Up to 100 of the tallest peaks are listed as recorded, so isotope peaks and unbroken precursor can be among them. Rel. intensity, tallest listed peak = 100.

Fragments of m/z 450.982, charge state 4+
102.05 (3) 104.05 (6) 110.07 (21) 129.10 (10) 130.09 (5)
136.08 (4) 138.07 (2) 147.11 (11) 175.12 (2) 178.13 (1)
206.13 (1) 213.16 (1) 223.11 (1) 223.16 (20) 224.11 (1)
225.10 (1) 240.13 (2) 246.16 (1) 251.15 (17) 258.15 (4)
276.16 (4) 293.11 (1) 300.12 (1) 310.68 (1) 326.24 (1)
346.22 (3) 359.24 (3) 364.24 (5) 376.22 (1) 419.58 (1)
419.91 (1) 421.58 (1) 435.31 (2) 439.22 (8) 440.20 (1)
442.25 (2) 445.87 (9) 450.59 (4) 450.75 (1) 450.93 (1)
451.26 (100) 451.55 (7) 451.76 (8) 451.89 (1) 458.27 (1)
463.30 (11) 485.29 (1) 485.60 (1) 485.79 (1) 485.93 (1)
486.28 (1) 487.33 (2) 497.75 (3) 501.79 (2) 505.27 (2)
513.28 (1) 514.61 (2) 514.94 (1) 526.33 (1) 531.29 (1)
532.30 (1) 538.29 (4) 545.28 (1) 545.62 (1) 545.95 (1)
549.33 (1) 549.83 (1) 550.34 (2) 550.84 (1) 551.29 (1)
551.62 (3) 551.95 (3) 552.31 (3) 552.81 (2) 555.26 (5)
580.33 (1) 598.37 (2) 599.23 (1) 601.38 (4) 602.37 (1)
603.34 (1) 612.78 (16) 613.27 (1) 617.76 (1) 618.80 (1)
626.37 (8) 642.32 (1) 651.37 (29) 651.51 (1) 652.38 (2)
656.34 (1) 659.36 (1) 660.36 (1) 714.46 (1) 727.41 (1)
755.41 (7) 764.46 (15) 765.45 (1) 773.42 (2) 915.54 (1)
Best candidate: MQSHDVTSSNINKIAR [confident, 99%]
Mods: none; Molecular formula: C73H125N25O26S; Share of listed intensity explained: 12%; Cleavages seen: 13 of 15; Protein: site-specific DNA-methyltransferase (adenine-specific) (Amuc_1521, B2ULF5); Position in protein: 6-21; Precursor neutral mass: 1799.899 Da; Residues whose order the peaks leave open: M1-Q2, S9-N10
Peak labels: immonium M at 104.05, immonium H at 110.07, y1+ at 175.12, y2+ at 246.16, b5++ at 300.12, y3+ at 359.24, y8++ at 458.27, y13+++ at 485.60, y13+++ 13C at 485.93, y4+ at 487.33, y9++ at 501.79, y14+++ at 514.61, y14+++ 13C at 514.94, y10++ at 552.31, y10++ 13C at 552.81, y5+ at 601.38, y12++ at 659.36, y6+ at 714.46, y8+ at 915.54

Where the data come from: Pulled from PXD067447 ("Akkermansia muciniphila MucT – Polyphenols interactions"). organism=Akkermansia muciniphila ATCC BAA-835. Recorded for this sample: strain: MucT (ATCC BAA-835); material: cells; medium: basal medium; treatment: vehicle control; time: 12 h. Protein cleavage by trypsin. Spectra from Orbitrap Exploris 480, fragmentation method HCD.